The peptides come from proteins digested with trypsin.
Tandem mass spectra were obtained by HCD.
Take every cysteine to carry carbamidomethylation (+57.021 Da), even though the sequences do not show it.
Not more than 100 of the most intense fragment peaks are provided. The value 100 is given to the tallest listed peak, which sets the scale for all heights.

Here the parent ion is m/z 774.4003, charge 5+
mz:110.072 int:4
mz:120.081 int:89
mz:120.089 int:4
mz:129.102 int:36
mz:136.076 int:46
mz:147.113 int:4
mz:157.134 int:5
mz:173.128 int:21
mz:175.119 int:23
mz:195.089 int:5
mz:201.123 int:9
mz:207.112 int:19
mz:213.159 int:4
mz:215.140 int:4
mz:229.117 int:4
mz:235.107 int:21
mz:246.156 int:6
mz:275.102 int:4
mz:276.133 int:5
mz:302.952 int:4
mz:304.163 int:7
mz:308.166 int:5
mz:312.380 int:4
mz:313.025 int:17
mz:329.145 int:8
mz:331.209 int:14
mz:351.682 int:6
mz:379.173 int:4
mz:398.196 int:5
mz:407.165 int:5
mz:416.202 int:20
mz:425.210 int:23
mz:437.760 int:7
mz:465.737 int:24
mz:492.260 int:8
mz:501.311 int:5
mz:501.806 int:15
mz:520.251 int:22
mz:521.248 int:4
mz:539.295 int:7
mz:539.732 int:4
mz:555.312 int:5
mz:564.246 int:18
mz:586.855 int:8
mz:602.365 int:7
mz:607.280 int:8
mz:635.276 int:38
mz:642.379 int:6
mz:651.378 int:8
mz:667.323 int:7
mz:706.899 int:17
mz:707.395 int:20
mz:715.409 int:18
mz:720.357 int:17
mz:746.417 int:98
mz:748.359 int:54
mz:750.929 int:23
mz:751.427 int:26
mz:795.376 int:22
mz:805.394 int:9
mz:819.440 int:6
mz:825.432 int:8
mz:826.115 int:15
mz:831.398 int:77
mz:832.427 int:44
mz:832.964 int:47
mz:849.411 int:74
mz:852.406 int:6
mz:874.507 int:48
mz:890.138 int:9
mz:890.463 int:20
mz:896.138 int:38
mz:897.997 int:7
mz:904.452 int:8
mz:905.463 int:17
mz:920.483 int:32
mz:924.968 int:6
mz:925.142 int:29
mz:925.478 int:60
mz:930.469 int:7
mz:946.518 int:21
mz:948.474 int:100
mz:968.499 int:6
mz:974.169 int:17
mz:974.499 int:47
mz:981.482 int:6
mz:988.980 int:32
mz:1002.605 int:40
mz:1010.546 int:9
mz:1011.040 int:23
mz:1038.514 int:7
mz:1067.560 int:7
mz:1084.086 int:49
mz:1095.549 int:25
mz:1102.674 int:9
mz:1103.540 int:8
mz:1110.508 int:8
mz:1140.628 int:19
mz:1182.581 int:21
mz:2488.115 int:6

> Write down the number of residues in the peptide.
Its length is 35 residues.

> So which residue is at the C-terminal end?
Arginine, symbol R.

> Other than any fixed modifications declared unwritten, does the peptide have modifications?
Yes, namely acetylation on the N-terminus.

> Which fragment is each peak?
110.072: imm(H)
120.081: imm(F)
136.076: imm(Y)
173.128: internal TV-CO
175.119: y1
195.089: internal GH
201.123: internal TV
207.112: internal FS-CO
215.140: internal IT
229.117: internal VE
235.107: internal FS
275.102: b2-H2O
276.133: internal FQ
329.145: internal AQE
331.209: y3
407.165: internal PDGH
416.202: b7-H2O^2
425.210: b7^2
437.760: y9^2
465.737: b8-H2O^2
501.311: y5
501.806: y10^2
520.251: internal PDGHL
555.312: y16^3
564.246: b4
586.855: y12^2
602.365: y6
607.280: a5
635.276: b5
642.379: y13-H2O^2
651.378: y13^2
667.323: internal PDGHLF
706.899: y14-NH3^2
707.395: y14-NH3^2 isotope
715.409: y14^2
746.417: y8
748.359: b6
750.929: y15^2
751.427: y15^2 isotope
831.398: b7-H2O
849.411: b7
874.507: y9
896.138: y25^3
920.483: a8
925.142: y26^3
925.478: y26^3 isotope
930.469: b8-H2O
946.518: y18^2
948.474: b8
974.169: y27^3
974.499: y27^3 isotope
988.980: b17^2
1002.605: y10
1010.546: y19^2
1038.514: b18^2
1084.086: y20^2
1095.549: b9
1140.628: y21^2
1182.581: b10

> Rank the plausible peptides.
[Acetyl]-SYDRAITVFSPDGHLFQVEYAQEAVKKGSTAVGVR - 99%

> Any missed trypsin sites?
The number of missed sites is 3: after R4, K26 and K27.

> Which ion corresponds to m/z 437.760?
It is y9^2 at m/z 437.760: the last 9 residues (KGSTAVGVR), charge 2+.

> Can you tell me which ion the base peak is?
m/z 948.474 is identified as b8, representing the first 8 residues (SYDRAITV), charge 1+.